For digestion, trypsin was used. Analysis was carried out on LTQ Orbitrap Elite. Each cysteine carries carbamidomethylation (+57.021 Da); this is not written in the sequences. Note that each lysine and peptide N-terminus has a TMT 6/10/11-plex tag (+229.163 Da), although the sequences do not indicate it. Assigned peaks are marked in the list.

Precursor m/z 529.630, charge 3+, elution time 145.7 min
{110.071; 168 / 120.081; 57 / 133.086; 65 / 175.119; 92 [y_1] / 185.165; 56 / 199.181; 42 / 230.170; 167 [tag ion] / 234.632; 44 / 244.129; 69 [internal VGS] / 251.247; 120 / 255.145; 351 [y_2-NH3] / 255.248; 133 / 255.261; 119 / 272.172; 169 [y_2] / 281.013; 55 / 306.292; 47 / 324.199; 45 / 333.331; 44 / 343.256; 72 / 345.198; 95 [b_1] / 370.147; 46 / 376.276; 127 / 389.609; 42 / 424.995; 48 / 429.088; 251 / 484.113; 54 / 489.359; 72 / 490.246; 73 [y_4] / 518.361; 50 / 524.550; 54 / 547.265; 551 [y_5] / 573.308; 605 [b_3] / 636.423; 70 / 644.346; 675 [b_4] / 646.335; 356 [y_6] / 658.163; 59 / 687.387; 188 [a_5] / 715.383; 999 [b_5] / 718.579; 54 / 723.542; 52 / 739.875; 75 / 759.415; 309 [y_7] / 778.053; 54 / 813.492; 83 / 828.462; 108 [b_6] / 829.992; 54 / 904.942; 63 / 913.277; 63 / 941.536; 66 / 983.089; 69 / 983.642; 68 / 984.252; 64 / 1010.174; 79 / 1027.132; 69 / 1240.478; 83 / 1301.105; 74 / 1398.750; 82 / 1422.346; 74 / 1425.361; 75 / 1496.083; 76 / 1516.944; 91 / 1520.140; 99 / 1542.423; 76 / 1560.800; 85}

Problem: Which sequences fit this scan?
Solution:
  DIDAAILVGSMPR (confidence 99%)

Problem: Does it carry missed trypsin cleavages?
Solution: No missed cleavages.

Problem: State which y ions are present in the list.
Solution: y1, y2, y4, y5, y6 and y7.

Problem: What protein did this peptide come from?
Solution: Malate dehydrogenase (A0A3Q2D570), residues 97 to 109 (shared; other genes: 1).